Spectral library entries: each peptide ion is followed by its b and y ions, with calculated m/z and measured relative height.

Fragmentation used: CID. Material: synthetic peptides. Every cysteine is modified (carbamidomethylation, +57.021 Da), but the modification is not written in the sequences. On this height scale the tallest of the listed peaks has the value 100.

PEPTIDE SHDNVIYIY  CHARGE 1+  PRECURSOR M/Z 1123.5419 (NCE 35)
340.125: 1 <b3>
454.168: 2 <b4>
458.229: 1 <y3>
553.237: 13 <b5>
571.313: 1 <y4>
666.321: 23 <b6>
670.381: 1 <y5>
784.424: 2 <y6>
829.384: 38 <b7>
899.451: 1 <y7>
942.468: 100 <b8>
1036.510: 1 <y8>

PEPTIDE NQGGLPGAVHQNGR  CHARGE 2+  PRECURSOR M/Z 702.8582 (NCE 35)
232.140: 1 <y2>
243.109: 3 <b2>
300.130: 1 <b3>
346.183: 2 <y3>
357.152: 5 <b4>
391.207: 1 <y7^2+>
466.241: 1 <b10^2+>
468.244: 7 <y9^2+>
470.236: 9 <b5>
474.242: 6 <y4>
524.786: 1 <y10^2+>
530.270: 1 <b11^2+>
553.297: 2 <y11^2+>
567.289: 1 <b6>
581.807: 15 <y12^2+>
587.292: 1 <b12^2+>
611.301: 18 <y5>
624.310: 1 <b7>
645.837: 3 <y13^2+>
695.347: 1 <b8>
710.369: 4 <y6>
781.406: 2 <y7>
794.416: 4 <b9>
838.428: 4 <y8>
931.474: 4 <b10>
935.481: 100 <y9>
1048.565: 3 <y10>
1059.533: 2 <b11>
1105.586: 3 <y11>
1162.608: 7 <y12>
1173.576: 1 <b12>
1230.597: 1 <b13>

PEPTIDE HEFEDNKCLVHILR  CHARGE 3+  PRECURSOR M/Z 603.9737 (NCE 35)
175.119: 7 <y1>
201.147: 3 <y3^2+>
267.109: 19 <b2>
269.677: 4 <y4^2+>
272.114: 4 <b4^2+>
288.203: 7 <y2>
319.211: 3 <y5^2+>
401.287: 9 <y3>
414.177: 5 <b3>
455.768: 12 <y7^2+>
530.711: 21 <b8^2+>
538.346: 40 <y4>
543.220: 10 <b4>
576.837: 81 <y9^2+>
587.253: 38 <b9^2+>
634.351: 7 <y10^2+>
636.788: 10 <b10^2+>
637.414: 29 <y5>
658.247: 31 <b5>
698.872: 10 <y11^2+>
705.317: 19 <b11^2+>
750.498: 31 <y6>
761.859: 17 <b12^2+>
772.290: 100 <b6>
772.406: 100 <y12^2+>
818.401: 25 <b13^2+>
836.927: 27 <y13^2+>
900.385: 14 <b7>
910.529: 19 <y7>
1038.624: 1 <y8>
1060.415: 7 <b8>
1152.667: 1 <y9>
1272.568: 1 <b10>

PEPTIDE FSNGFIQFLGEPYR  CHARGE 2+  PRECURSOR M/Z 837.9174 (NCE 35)
338.182: 1 <y2>
349.151: 1 <b3>
406.172: 2 <b4>
435.235: 72 <y3>
441.229: 1 <y7^2+>
553.241: 6 <b5>
564.278: 26 <y4>
621.299: 100 <y5>
635.335: 1 <y10^2+>
663.846: 2 <y11^2+>
666.325: 11 <b6>
720.867: 15 <y12^2+>
734.383: 33 <y6>
764.383: 4 <y13^2+>
794.383: 11 <b7>
881.452: 45 <y7>
941.452: 8 <b8>
1009.510: 74 <y8>
1054.536: 30 <b9>
1111.557: 13 <b10>
1122.594: 48 <y9>
1240.600: 43 <b11>
1269.663: 8 <y10>
1326.684: 10 <y11>
1337.652: 1 <b12>
1440.727: 1 <y12>
1500.716: 5 <b13>
1527.759: 1 <y13>

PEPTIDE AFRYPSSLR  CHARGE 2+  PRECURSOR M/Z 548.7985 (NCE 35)
175.119: 22 <y1>
219.113: 10 <b2>
280.164: 2 <y5^2+>
288.203: 7 <y2>
318.169: 2 <b5^2+>
361.685: 4 <b6^2+>
361.695: 4 <y6^2+>
375.214: 42 <b3>
375.235: 42 <y3>
405.201: 4 <b7^2+>
439.746: 17 <y7^2+>
461.743: 7 <b8^2+>
462.267: 11 <y4>
513.280: 22 <y8^2+>
538.277: 32 <b4>
559.320: 79 <y5>
635.330: 7 <b5>
722.362: 100 <b6>
722.383: 100 <y6>
809.394: 26 <b7>
878.484: 2 <y7>
922.478: 55 <b8>
1025.553: 1 <y8>

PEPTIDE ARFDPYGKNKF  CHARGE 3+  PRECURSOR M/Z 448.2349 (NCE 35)
166.086: 4 <y1>
188.111: 1 <b3^2+>
228.146: 1 <b2>
245.624: 1 <b4^2+>
268.663: 1 <y4^2+>
294.150: 2 <b5^2+>
294.181: 2 <y2>
297.174: 1 <y5^2+>
375.214: 1 <b3>
375.682: 1 <b6^2+>
378.706: 1 <y6^2+>
404.193: 1 <b7^2+>
408.224: 1 <y3>
427.232: 100 <y7^2+>
468.240: 1 <b8^2+>
484.745: 1 <y8^2+>
490.241: 70 <b4>
525.262: 1 <b9^2+>
536.319: 1 <y4>
558.280: 1 <y9^2+>
587.294: 4 <b5>
589.309: 9 <b10^2+>
593.341: 8 <y5>
636.330: 1 <y10^2+>
750.357: 1 <b6>
756.404: 2 <y6>
807.378: 1 <b7>
853.457: 1 <y7>
935.473: 1 <b8>
968.484: 1 <y8>
1049.516: 1 <b9>
1115.552: 1 <y9>

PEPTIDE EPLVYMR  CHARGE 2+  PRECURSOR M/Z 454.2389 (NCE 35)
175.119: 6 <y1>
227.103: 1 <b2>
284.649: 1 <y4^2+>
306.159: 26 <y2>
340.187: 1 <b3>
341.191: 20 <y5^2+>
389.718: 1 <y6^2+>
439.255: 1 <b4>
469.223: 100 <y3>
568.291: 10 <y4>
602.318: 1 <b5>
681.375: 6 <y5>
733.359: 1 <b6>
778.428: 1 <y6>

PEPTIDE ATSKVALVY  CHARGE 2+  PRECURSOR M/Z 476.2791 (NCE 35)
173.092: 5 <b2>
182.081: 58 <y1>
244.147: 1 <b5^2+>
260.124: 1 <b3>
281.150: 22 <y2>
336.208: 1 <b7^2+>
385.742: 36 <b8^2+>
388.219: 2 <b4>
390.237: 1 <y7^2+>
394.234: 10 <y3>
465.271: 3 <y4>
487.287: 4 <b5>
558.325: 9 <b6>
564.339: 1 <y5>
671.409: 37 <b7>
692.434: 1 <y6>
770.477: 100 <b8>
779.466: 18 <y7>
880.514: 1 <y8>

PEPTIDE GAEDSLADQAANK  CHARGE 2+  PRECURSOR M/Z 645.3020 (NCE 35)
258.108: 3 <b3>
261.156: 26 <y2>
332.193: 23 <y3>
373.135: 11 <b4>
403.230: 28 <y4>
460.167: 11 <b5>
531.289: 22 <y5>
573.251: 53 <b6>
581.273: 18 <y11^2+>
717.353: 100 <y7>
759.316: 13 <b8>
830.437: 25 <y8>
887.374: 20 <b9>
917.469: 16 <y9>
958.411: 22 <b10>
1029.448: 37 <b11>
1032.496: 12 <y10>
1143.491: 18 <b12>
1161.538: 2 <y11>

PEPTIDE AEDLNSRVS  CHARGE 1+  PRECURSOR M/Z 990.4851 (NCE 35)
316.114: 1 <b3>
361.219: 1 <y3>
429.198: 1 <b4>
448.251: 2 <y4>
543.241: 2 <b5>
562.294: 2 <y5>
630.273: 2 <b6>
675.378: 100 <y6>
786.374: 36 <b7>
790.405: 41 <y7>
885.442: 22 <b8>
919.448: 1 <y8>

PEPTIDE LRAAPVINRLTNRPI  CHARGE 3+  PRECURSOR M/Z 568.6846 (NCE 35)
171.118: 1 <b3^2+>
193.132: 1 <y3^2+>
206.637: 1 <b4^2+>
229.155: 9 <y2>
250.153: 1 <y4^2+>
255.163: 4 <b5^2+>
270.192: 6 <b2>
304.698: 1 <b6^2+>
341.230: 2 <b3>
357.219: 1 <y6^2+>
361.240: 2 <b7^2+>
385.256: 3 <y3>
412.267: 6 <b4>
418.261: 2 <b8^2+>
435.269: 4 <y7^2+>
492.291: 1 <y8^2+>
496.312: 17 <b9^2+>
499.299: 12 <y4>
509.319: 7 <b5>
548.833: 9 <y9^2+>
552.854: 7 <b10^2+>
598.367: 1 <y10^2+>
600.346: 14 <y5>
603.378: 9 <b11^2+>
608.388: 24 <b6>
646.893: 16 <y11^2+>
660.399: 14 <b12^2+>
682.412: 18 <y12^2+>
713.430: 18 <y6>
717.931: 100 <y13^2+>
721.472: 16 <b7>
738.450: 14 <b13^2+>
786.976: 2 <b14^2+>
835.515: 4 <b8>
869.532: 1 <y7>
991.616: 1 <b9>
1104.700: 1 <b10>
1319.791: 1 <b12>

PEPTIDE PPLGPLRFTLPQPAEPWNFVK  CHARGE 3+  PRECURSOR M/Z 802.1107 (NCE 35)
246.181: 3 <y2>
254.150: 1 <y4^2+>
308.197: 4 <b3>
347.190: 1 <y5^2+>
365.218: 4 <b4>
366.232: 3 <b7^2+>
393.250: 6 <y3>
460.237: 2 <y7^2+>
462.271: 2 <b5>
490.290: 6 <b9^2+>
507.293: 6 <y4>
544.282: 23 <y9^2+>
546.832: 25 <b10^2+>
575.355: 3 <b6>
595.358: 7 <b11^2+>
608.311: 2 <y10^2+>
656.838: 22 <y11^2+>
659.388: 99 <b12^2+>
693.372: 5 <y5>
707.914: 9 <b13^2+>
713.380: 6 <y12^2+>
731.456: 6 <b7>
743.432: 25 <b14^2+>
763.904: 5 <y13^2+>
790.425: 51 <y6>
807.954: 30 <b15^2+>
837.438: 1 <y14^2+>
856.480: 7 <b16^2+>
878.525: 4 <b8>
915.489: 4 <y15^2+>
919.467: 11 <y7>
949.520: 19 <b17^2+>
979.572: 6 <b9>
990.504: 8 <y8>
1006.541: 54 <b18^2+>
1020.557: 16 <y17^2+>
1049.068: 22 <y18^2+>
1080.075: 41 <b19^2+>
1087.557: 100 <y9>
1092.656: 55 <b10>
1105.610: 29 <y19^2+>
1129.610: 24 <b20^2+>
1154.136: 31 <y20^2+>
1189.709: 2 <b11>
1215.616: 3 <y10>
1312.668: 13 <y11>
1317.768: 21 <b12>
1414.821: 1 <b13>
1425.753: 2 <y12>
1485.858: 2 <b14>
1526.800: 1 <y13>
1614.900: 5 <b15>
1673.869: 1 <y14>
1829.970: 1 <y15>
1943.054: 1 <y16>

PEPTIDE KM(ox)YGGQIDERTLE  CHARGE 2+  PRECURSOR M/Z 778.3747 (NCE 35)
261.145: 1 <y2>
276.138: 3 <b2>
341.155: 1 <b6^2+>
362.192: 1 <y3>
381.685: 1 <y6^2+>
438.227: 1 <y7^2+>
439.201: 2 <b3>
455.210: 1 <b8^2+>
496.222: 1 <b4>
502.256: 1 <y8^2+>
518.293: 14 <y4>
530.767: 1 <y9^2+>
553.244: 3 <b5>
559.278: 1 <y10^2+>
597.782: 5 <b10^2+>
640.810: 6 <y11^2+>
647.336: 100 <y5>
648.306: 28 <b11^2+>
681.302: 6 <b6>
704.848: 29 <b12^2+>
714.327: 18 <y12^2+>
762.363: 21 <y6>
794.387: 6 <b7>
875.447: 13 <y7>
909.413: 55 <b8>
1003.505: 4 <y8>
1038.456: 6 <b9>
1060.527: 9 <y9>
1117.548: 23 <y10>
1194.557: 1 <b10>
1280.612: 35 <y11>
1295.605: 1 <b11>
1408.689: 1 <b12>
1427.647: 16 <y12>